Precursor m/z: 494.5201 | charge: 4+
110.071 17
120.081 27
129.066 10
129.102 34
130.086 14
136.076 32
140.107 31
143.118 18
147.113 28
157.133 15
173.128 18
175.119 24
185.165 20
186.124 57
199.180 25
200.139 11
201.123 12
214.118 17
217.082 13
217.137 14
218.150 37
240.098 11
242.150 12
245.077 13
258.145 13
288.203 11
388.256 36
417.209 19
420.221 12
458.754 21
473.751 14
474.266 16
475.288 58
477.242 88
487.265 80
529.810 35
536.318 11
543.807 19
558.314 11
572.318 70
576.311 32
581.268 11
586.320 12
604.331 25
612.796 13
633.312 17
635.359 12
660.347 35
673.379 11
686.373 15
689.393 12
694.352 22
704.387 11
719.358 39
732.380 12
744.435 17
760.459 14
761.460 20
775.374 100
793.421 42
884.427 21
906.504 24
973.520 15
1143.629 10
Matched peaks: 147.113 is y1 | 218.150 is y2 | 388.256 is y4 | 475.288 is y5 | 604.331 is y6 | 719.358 is y7 | 633.312 is b6 | 732.380 is b7 | 458.754 is b8++ | 973.520 is b9 | 487.265 is b9++ | 543.807 is b10++ | 1143.629 is b11 | 572.318 is b11++ | 686.373 is b13++ | 129.102 is y1-H2O | 130.086 is y1-NH3 | 200.139 is y2-H2O | 201.123 is y2-NH3 | 586.320 is y6-H2O | 157.133 is a2 | 704.387 is a7 | 242.150 is internal GLA | 258.145 is internal SGL | 110.071 is imm. H
Suggested sequence: IASHSHVK[+56.0262]GLGLDESGLAK [strong]
PTMs: propionylation on K8
Elemental formula: C86H143N25O28
Calculated mass: 1974.0534 Da
Precursor error: -1.1 ppm
Bond coverage: 12 of 18
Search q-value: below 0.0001
Protein match: RuvB-like 1 (RUVBL1, Q9Y265)
Residues: 15-33
Organism: Homo sapiens
Order not fixed by the main ion series: I1-H6, G16-L17

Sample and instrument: Species in the dataset: Escherichia coli and Homo sapiens. Experimental condition: strain: A549; material: cells; treatment: no fixation; dose: 1 mM labeling reagent; time: 30 min labeling; medium: Ham's F-12K with 10% FBS. The proteins were cleaved with trypsin. Note that the data were acquired on Orbitrap Eclipse with HCD fragmentation.